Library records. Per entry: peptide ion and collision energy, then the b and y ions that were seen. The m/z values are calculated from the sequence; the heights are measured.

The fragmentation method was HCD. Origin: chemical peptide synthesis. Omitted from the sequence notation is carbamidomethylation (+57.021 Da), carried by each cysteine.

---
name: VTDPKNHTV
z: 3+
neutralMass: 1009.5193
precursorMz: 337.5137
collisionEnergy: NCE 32
peak_list:
- Mz: 110.071
  intensity: 44
  ann: "H immonium"
- Mz: 118.086
  intensity: 20
  ann: "y1"
- Mz: 201.123
  intensity: 33
  ann: "b2"
- Mz: 219.134
  intensity: 51
  ann: "y2"
- Mz: 299.669
  intensity: 5
  ann: "y5^2+"
- Mz: 316.150
  intensity: 10
  ann: "b3"
- Mz: 348.195
  intensity: 100
  ann: "y6^2+"
- Mz: 356.193
  intensity: 42
  ann: "y3"
- Mz: 470.236
  intensity: 28
  ann: "y4"
- Mz: 598.331
  intensity: 52
  ann: "y5"
- Mz: 695.383
  intensity: 40
  ann: "y6"

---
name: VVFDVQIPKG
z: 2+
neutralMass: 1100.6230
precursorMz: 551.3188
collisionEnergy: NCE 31
peak_list:
- Mz: 199.144
  intensity: 58
  ann: "b2"
- Mz: 204.134
  intensity: 9
  ann: "y2"
- Mz: 301.187
  intensity: 69
  ann: "y3"
- Mz: 414.271
  intensity: 10
  ann: "y4"
- Mz: 452.250
  intensity: 6
  ann: "y8^2+"
- Mz: 461.239
  intensity: 5
  ann: "b4"
- Mz: 501.785
  intensity: 3
  ann: "y9^2+"
- Mz: 513.803
  intensity: 4
  ann: "b9^2+"
- Mz: 542.330
  intensity: 10
  ann: "y5"
- Mz: 641.398
  intensity: 15
  ann: "y6"
- Mz: 688.366
  intensity: 6
  ann: "b6"
- Mz: 756.425
  intensity: 26
  ann: "y7"
- Mz: 903.493
  intensity: 100
  ann: "y8"
- Mz: 1002.562
  intensity: 10
  ann: "y9"

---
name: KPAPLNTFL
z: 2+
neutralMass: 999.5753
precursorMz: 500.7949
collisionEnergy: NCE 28
peak_list:
- Mz: 132.102
  intensity: 44
  ann: "y1"
- Mz: 226.155
  intensity: 8
  ann: "b2"
- Mz: 279.170
  intensity: 37
  ann: "y2"
- Mz: 297.192
  intensity: 15
  ann: "b3"
- Mz: 311.190
  intensity: 6
  ann: "b6^2+"
- Mz: 361.713
  intensity: 29
  ann: "b7^2+"
- Mz: 380.218
  intensity: 3
  ann: "y3"
- Mz: 394.245
  intensity: 2
  ann: "b4"
- Mz: 435.248
  intensity: 3
  ann: "b8^2+"
- Mz: 494.261
  intensity: 1
  ann: "y4"
- Mz: 507.329
  intensity: 13
  ann: "b5"
- Mz: 621.372
  intensity: 32
  ann: "b6"
- Mz: 704.398
  intensity: 36
  ann: "y6"
- Mz: 722.420
  intensity: 100
  ann: "b7"
- Mz: 775.435
  intensity: 1
  ann: "y7"
- Mz: 869.488
  intensity: 41
  ann: "b8"

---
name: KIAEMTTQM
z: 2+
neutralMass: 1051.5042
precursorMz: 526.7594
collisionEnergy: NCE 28
peak_list:
- Mz: 150.058
  intensity: 100
  ann: "y1"
- Mz: 242.186
  intensity: 9
  ann: "b2"
- Mz: 278.117
  intensity: 40
  ann: "y2"
- Mz: 313.223
  intensity: 16
  ann: "b3"
- Mz: 337.681
  intensity: 5
  ann: "b6^2+"
- Mz: 388.205
  intensity: 4
  ann: "b7^2+"
- Mz: 442.266
  intensity: 29
  ann: "b4"
- Mz: 452.234
  intensity: 2
  ann: "b8^2+"
- Mz: 480.212
  intensity: 9
  ann: "y4"
- Mz: 573.307
  intensity: 44
  ann: "b5"
- Mz: 611.253
  intensity: 6
  ann: "y5"
- Mz: 674.354
  intensity: 61
  ann: "b6"
- Mz: 775.402
  intensity: 57
  ann: "b7"
- Mz: 903.460
  intensity: 72
  ann: "b8"

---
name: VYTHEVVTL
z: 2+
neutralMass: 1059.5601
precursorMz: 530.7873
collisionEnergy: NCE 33
peak_list:
- Mz: 132.102
  intensity: 53
  ann: "y1"
- Mz: 233.150
  intensity: 89
  ann: "y2"
- Mz: 263.139
  intensity: 5
  ann: "b2"
- Mz: 315.648
  intensity: 4
  ann: "b5^2+"
- Mz: 332.218
  intensity: 2
  ann: "y3"
- Mz: 365.182
  intensity: 4
  ann: "b6^2+"
- Mz: 465.240
  intensity: 10
  ann: "b8^2+"
- Mz: 501.246
  intensity: 14
  ann: "b4"
- Mz: 630.288
  intensity: 96
  ann: "b5"
- Mz: 729.357
  intensity: 100
  ann: "b6"
- Mz: 828.425
  intensity: 34
  ann: "b7"
- Mz: 929.473
  intensity: 4
  ann: "b8"

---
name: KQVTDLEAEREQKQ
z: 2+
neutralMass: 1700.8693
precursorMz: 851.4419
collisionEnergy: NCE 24
peak_list:
- Mz: 257.161
  intensity: 2
  ann: "b2"
- Mz: 275.171
  intensity: 6
  ann: "y2"
- Mz: 356.229
  intensity: 6
  ann: "b3"
- Mz: 403.230
  intensity: 2
  ann: "y3"
- Mz: 457.277
  intensity: 2
  ann: "b4"
- Mz: 572.304
  intensity: 12
  ann: "b5"
- Mz: 685.388
  intensity: 4
  ann: "b6"
- Mz: 688.374
  intensity: 7
  ann: "y5"
- Mz: 714.360
  intensity: 7
  ann: "b12^2+"
- Mz: 723.365
  intensity: 7
  ann: "y12^2+"
- Mz: 778.407
  intensity: 100
  ann: "b13^2+"
- Mz: 787.394
  intensity: 37
  ann: "y13^2+"
- Mz: 814.430
  intensity: 6
  ann: "b7"
- Mz: 817.416
  intensity: 4
  ann: "y6"
- Mz: 888.453
  intensity: 9
  ann: "y7"
- Mz: 1014.510
  intensity: 2
  ann: "b9"
- Mz: 1017.496
  intensity: 7
  ann: "y8"
- Mz: 1130.580
  intensity: 15
  ann: "y9"
- Mz: 1245.607
  intensity: 5
  ann: "y10"
- Mz: 1299.654
  intensity: 5
  ann: "b11"
- Mz: 1346.655
  intensity: 12
  ann: "y11"
- Mz: 1427.713
  intensity: 7
  ann: "b12"
- Mz: 1445.723
  intensity: 9
  ann: "y12"
- Mz: 1555.807
  intensity: 3
  ann: "b13"

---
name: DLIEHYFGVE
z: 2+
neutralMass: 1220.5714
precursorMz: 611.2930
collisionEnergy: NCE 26
peak_list:
- Mz: 148.060
  intensity: 100
  ann: "y1"
- Mz: 229.118
  intensity: 22
  ann: "b2"
- Mz: 247.129
  intensity: 16
  ann: "y2"
- Mz: 304.150
  intensity: 6
  ann: "y3"
- Mz: 342.202
  intensity: 5
  ann: "b3"
- Mz: 451.219
  intensity: 2
  ann: "y4"
- Mz: 488.232
  intensity: 8
  ann: "b8^2+"
- Mz: 497.237
  intensity: 6
  ann: "y8^2+"
- Mz: 537.766
  intensity: 3
  ann: "b9^2+"
- Mz: 608.304
  intensity: 7
  ann: "b5"
- Mz: 614.282
  intensity: 2
  ann: "y5"
- Mz: 751.341
  intensity: 3
  ann: "y6"
- Mz: 771.367
  intensity: 14
  ann: "b6"
- Mz: 880.384
  intensity: 12
  ann: "y7"
- Mz: 918.436
  intensity: 21
  ann: "b7"
- Mz: 975.457
  intensity: 69
  ann: "b8"
- Mz: 993.468
  intensity: 20
  ann: "y8"
- Mz: 1074.526
  intensity: 49
  ann: "b9"

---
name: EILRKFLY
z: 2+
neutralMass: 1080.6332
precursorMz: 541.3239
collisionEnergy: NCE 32
peak_list:
- Mz: 182.081
  intensity: 58
  ann: "y1"
- Mz: 243.134
  intensity: 25
  ann: "b2"
- Mz: 295.165
  intensity: 39
  ann: "y2"
- Mz: 394.245
  intensity: 23
  ann: "b6^2+"
- Mz: 450.787
  intensity: 63
  ann: "b7^2+"
- Mz: 476.803
  intensity: 34
  ann: "y7^2+"
- Mz: 512.319
  intensity: 14
  ann: "b4"
- Mz: 640.414
  intensity: 46
  ann: "b5"
- Mz: 726.430
  intensity: 21
  ann: "y5"
- Mz: 787.482
  intensity: 72
  ann: "b6"
- Mz: 839.514
  intensity: 100
  ann: "y6"
- Mz: 900.567
  intensity: 34
  ann: "b7"

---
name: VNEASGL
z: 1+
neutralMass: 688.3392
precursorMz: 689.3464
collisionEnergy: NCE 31
peak_list:
- Mz: 132.102
  intensity: 7
  ann: "y1"
- Mz: 189.123
  intensity: 15
  ann: "y2"
- Mz: 214.119
  intensity: 86
  ann: "b2"
- Mz: 276.155
  intensity: 25
  ann: "y3"
- Mz: 343.161
  intensity: 100
  ann: "b3"
- Mz: 347.193
  intensity: 14
  ann: "y4"
- Mz: 414.198
  intensity: 25
  ann: "b4"
- Mz: 476.235
  intensity: 7
  ann: "y5"
- Mz: 501.230
  intensity: 8
  ann: "b5"
- Mz: 558.252
  intensity: 5
  ann: "b6"

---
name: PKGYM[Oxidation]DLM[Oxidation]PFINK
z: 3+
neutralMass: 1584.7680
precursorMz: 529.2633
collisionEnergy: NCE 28
peak_list:
- Mz: 147.113
  intensity: 8
  ann: "y1"
- Mz: 226.155
  intensity: 9
  ann: "b2"
- Mz: 261.156
  intensity: 27
  ann: "y2"
- Mz: 309.684
  intensity: 35
  ann: "y5^2+"
- Mz: 354.655
  intensity: 22
  ann: "b6^2+"
- Mz: 374.240
  intensity: 19
  ann: "y3"
- Mz: 383.202
  intensity: 10
  ann: "y6^2+"
- Mz: 411.197
  intensity: 23
  ann: "b7^2+"
- Mz: 446.240
  intensity: 2
  ann: "b4"
- Mz: 484.714
  intensity: 10
  ann: "b8^2+"
- Mz: 521.308
  intensity: 10
  ann: "y4"
- Mz: 593.275
  intensity: 5
  ann: "b5"
- Mz: 618.361
  intensity: 100
  ann: "y5"
- Mz: 708.302
  intensity: 13
  ann: "b6"
- Mz: 765.396
  intensity: 13
  ann: "y6"
- Mz: 821.386
  intensity: 13
  ann: "b7"
- Mz: 968.422
  intensity: 3
  ann: "b8"

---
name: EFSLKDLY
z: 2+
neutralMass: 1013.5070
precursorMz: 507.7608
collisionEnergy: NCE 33
peak_list:
- Mz: 182.081
  intensity: 100
  ann: "y1"
- Mz: 277.118
  intensity: 8
  ann: "b2"
- Mz: 295.165
  intensity: 4
  ann: "y2"
- Mz: 364.150
  intensity: 3
  ann: "b3"
- Mz: 410.192
  intensity: 2
  ann: "y3"
- Mz: 538.287
  intensity: 48
  ann: "y4"
- Mz: 651.371
  intensity: 14
  ann: "y5"
- Mz: 720.356
  intensity: 12
  ann: "b6"
- Mz: 738.403
  intensity: 33
  ann: "y6"
- Mz: 833.440
  intensity: 5
  ann: "b7"
- Mz: 885.472
  intensity: 3
  ann: "y7"

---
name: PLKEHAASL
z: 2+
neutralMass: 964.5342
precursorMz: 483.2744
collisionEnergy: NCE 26
peak_list:
- Mz: 132.102
  intensity: 11
  ann: "y1"
- Mz: 211.144
  intensity: 32
  ann: "b2"
- Mz: 219.134
  intensity: 51
  ann: "y2"
- Mz: 290.171
  intensity: 6
  ann: "y3"
- Mz: 303.174
  intensity: 2
  ann: "b5^2+"
- Mz: 338.692
  intensity: 15
  ann: "b6^2+"
- Mz: 339.239
  intensity: 5
  ann: "b3"
- Mz: 361.208
  intensity: 4
  ann: "y4"
- Mz: 374.211
  intensity: 100
  ann: "b7^2+"
- Mz: 378.206
  intensity: 4
  ann: "y7^2+"
- Mz: 417.727
  intensity: 91
  ann: "b8^2+"
- Mz: 434.748
  intensity: 7
  ann: "y8^2+"
- Mz: 468.282
  intensity: 6
  ann: "b4"
- Mz: 498.267
  intensity: 8
  ann: "y5"
- Mz: 605.341
  intensity: 16
  ann: "b5"
- Mz: 627.310
  intensity: 11
  ann: "y6"
- Mz: 676.378
  intensity: 18
  ann: "b6"
- Mz: 747.415
  intensity: 36
  ann: "b7"
- Mz: 755.405
  intensity: 76
  ann: "y7"
- Mz: 834.447
  intensity: 9
  ann: "b8"
- Mz: 868.489
  intensity: 40
  ann: "y8"

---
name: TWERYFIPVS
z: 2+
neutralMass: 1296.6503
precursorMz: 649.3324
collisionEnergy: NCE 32
peak_list:
- Mz: 106.050
  intensity: 2
  ann: "y1"
- Mz: 205.118
  intensity: 5
  ann: "y2"
- Mz: 288.134
  intensity: 3
  ann: "b2"
- Mz: 302.171
  intensity: 46
  ann: "y3"
- Mz: 415.255
  intensity: 2
  ann: "y4"
- Mz: 442.208
  intensity: 5
  ann: "b6^2+"
- Mz: 498.751
  intensity: 2
  ann: "b7^2+"
- Mz: 547.277
  intensity: 3
  ann: "b8^2+"
- Mz: 573.278
  intensity: 5
  ann: "b4"
- Mz: 736.341
  intensity: 7
  ann: "b5"
- Mz: 881.488
  intensity: 1
  ann: "y7"
- Mz: 883.410
  intensity: 52
  ann: "b6"
- Mz: 996.494
  intensity: 100
  ann: "b7"
- Mz: 1010.531
  intensity: 5
  ann: "y8"